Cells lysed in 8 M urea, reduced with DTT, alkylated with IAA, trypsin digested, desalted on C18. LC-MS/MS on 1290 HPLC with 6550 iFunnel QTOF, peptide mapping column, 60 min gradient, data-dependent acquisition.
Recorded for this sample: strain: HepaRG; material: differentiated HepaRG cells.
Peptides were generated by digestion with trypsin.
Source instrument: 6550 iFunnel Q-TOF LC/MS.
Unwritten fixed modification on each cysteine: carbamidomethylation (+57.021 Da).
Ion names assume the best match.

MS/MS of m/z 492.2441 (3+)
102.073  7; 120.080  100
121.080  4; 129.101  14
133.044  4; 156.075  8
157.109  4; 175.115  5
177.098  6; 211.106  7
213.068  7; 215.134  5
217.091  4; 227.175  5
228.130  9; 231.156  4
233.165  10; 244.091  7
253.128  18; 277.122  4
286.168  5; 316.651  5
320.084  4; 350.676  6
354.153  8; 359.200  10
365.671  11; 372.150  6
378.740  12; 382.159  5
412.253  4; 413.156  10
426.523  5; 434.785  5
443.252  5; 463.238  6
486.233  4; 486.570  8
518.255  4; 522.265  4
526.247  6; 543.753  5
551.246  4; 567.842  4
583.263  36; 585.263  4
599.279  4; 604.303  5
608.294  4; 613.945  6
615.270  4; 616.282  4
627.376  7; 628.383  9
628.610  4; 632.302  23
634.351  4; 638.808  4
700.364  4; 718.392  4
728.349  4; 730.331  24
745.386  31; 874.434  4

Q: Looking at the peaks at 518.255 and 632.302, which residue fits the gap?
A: The residue mass of asparagine (N) is 114.043, which matches the gap of 114.047.

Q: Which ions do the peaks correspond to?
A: F immonium 120.080 | C(cam) immonium 133.044 | y1 156.075 | a2 233.165 | int. EN 244.091 | y2 253.128 | y6^2 365.671 | int. QEN 372.150 | y3 413.156 | prec-H2O^3 486.233 | prec-NH3^3 486.570 | b4 518.255 | y4 526.247 | y9^2 543.753 | y5 583.263 | a5 604.303 | b5-NH3 615.270 | b5 632.302 | y6 730.331 | b6 745.386 | b7-H2O 874.434

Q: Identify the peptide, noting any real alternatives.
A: FIQENIFGICPH [0.99]

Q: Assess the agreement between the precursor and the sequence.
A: Error +2.0 ppm vs. calculated m/z 492.2431.

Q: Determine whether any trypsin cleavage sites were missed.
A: No.